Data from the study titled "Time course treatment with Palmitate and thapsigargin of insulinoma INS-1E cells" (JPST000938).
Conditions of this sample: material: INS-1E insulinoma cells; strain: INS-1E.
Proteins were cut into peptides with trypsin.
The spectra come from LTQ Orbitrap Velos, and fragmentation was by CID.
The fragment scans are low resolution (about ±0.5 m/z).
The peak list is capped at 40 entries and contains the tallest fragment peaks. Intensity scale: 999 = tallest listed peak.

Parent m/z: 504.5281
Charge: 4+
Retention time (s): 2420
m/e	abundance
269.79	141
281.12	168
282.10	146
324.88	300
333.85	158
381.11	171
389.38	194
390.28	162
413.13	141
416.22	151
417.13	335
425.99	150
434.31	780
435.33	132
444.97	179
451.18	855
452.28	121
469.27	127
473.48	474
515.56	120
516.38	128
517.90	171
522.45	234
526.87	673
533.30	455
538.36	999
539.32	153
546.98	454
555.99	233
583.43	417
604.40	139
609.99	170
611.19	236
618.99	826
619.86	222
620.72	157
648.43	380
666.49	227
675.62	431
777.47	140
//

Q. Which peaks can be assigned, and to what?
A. 451.18 y1, 538.36 y2, 269.79 y2^2, 666.49 y3, 333.85 y3^2, 425.99 y5^2, 555.99 y7^2, 434.31 b1, 533.30 b2, 648.43 b3, 777.47 b4, 526.87 b6^2, 583.43 b7^2, 618.99 b8^2, 675.62 b9^2, 517.90 b6-H2O^2, 609.99 b8-H2O^2, 435.33 b1 13C, 452.28 y1 13C, 539.32 y2 13C

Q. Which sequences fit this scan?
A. (+304.21)-EVDEQM(+15.99)LAIQSK(+304.21), probability 0.99

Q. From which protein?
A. Tubulin beta-3 chain (Tubb3, Q4QRB4, Rattus norvegicus), residues 325 to 336; it is shared, with other genes numbering 1.